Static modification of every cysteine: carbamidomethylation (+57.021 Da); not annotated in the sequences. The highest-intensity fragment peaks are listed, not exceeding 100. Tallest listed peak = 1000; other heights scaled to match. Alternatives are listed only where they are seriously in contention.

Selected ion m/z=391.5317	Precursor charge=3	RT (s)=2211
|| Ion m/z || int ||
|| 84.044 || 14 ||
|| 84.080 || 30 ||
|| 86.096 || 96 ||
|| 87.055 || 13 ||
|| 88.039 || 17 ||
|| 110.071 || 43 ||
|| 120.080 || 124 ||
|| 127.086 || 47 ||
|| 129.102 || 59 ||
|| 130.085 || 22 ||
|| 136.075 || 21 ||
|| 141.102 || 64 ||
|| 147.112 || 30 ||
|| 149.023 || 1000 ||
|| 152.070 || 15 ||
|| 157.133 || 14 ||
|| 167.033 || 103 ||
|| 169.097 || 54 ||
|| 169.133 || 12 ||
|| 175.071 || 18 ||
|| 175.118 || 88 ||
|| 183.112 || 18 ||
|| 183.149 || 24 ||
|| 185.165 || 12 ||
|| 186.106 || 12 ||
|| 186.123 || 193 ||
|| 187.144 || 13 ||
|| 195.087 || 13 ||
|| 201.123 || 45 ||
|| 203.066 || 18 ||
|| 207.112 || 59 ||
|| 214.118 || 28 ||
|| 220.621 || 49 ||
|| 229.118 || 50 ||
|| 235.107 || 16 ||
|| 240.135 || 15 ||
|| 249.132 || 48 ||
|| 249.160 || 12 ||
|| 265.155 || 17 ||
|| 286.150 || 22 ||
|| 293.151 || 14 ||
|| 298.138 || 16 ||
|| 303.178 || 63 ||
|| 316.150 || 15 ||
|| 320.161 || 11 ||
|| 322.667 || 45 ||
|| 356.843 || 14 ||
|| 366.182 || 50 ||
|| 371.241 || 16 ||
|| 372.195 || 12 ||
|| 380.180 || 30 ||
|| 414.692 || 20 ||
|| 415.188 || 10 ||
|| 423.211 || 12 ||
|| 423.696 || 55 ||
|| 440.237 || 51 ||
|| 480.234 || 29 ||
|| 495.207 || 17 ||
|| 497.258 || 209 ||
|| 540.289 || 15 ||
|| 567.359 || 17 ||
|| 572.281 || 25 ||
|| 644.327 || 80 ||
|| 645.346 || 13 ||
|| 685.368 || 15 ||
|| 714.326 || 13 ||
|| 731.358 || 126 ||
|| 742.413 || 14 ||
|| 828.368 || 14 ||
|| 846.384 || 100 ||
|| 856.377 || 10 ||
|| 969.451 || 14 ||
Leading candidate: NVLDSFGHQR (prob. 0.99)
PTMs: none; Molecular formula: C50H77N17O16; Error: -0.1 ppm; Cleavages seen: 8 of 9; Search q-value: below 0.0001; Protein match: RNA helicase (TGME49_210360, A0A125YWJ2); Taxon: Toxoplasma gondii; Measured neutral mass: 1171.573 Da; Order taken from the database: N1-V2
Peaks accounted for: y(1) 175.118 | y(2) 303.178 | y(3) 440.237 | y(3)²⁺ 220.621 | y(4) 497.258 | y(4)²⁺ 249.132 | y(5) 644.327 | y(5)²⁺ 322.667 | y(6) 731.358 | y(6)²⁺ 366.182 | y(7) 846.384 | y(7)²⁺ 423.696 | y(8)²⁺ 480.234 | b(2) 214.118 | y(2)-NH3 286.150 | y(3)-NH3 423.211 | y(6)-NH3 714.326 | y(7)-H2O 828.368 | y(7)-H2O²⁺ 414.692 | y(7)-NH3²⁺ 415.188 | a(1) 87.055 | a(2) 186.123 | int DS-CO 175.071 | int GH 195.087 | int LD-CO 201.123 | int DS 203.066 | int SF-CO 207.112 | int LD 229.118 | int SF 235.107 | int LDS-H2O 298.138 | int LDS 316.150 | immonium Q-NH3 84.044 | immonium L/I 86.096 | immonium D 88.039 | immonium H 110.071 | immonium F 120.080

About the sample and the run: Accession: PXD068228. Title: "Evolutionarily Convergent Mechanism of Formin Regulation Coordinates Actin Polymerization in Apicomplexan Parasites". Sample: Toxoplasma gondii ME49. Sample details: strain: ME49; extract: in-gel tryptic digest. Digestion enzyme: trypsin. MS used: Orbitrap Eclipse.